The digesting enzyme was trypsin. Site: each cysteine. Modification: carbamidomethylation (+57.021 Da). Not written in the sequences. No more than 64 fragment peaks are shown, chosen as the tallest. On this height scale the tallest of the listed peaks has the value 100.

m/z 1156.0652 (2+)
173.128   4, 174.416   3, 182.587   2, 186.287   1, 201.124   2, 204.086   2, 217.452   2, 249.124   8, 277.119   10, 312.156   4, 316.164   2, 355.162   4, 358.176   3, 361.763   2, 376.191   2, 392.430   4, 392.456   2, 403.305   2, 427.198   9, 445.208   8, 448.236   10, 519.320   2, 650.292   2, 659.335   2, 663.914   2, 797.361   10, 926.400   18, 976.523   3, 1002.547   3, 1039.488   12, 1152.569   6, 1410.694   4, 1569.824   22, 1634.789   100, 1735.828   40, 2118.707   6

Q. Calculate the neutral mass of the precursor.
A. Mass (neutral) 2310.116 Da, computed as (m/z − 1.00728) × 2.

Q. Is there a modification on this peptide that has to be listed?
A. No.

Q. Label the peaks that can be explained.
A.
y3: 448.236
y5: 650.292
y6: 797.361
y7: 926.400
y8: 1039.488
y9: 1152.569
y13: 1634.789
y14: 1735.828
b2: 277.119
b3: 376.191
b3-H2O: 358.176
b4-H2O: 445.208
b6-H2O: 659.335
a2: 249.124
SI-CO internal: 173.128
SI internal: 201.124
PEQ internal: 355.162

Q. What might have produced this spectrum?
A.
1. EFVSITPEQQLIEFSDLCR (99%)

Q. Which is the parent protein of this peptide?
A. E3 ubiquitin-protein ligase (A0A5K4F419), residues 2185 to 2203; number of other genes with the same peptide: 2.

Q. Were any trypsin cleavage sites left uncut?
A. Missed cleavages: none.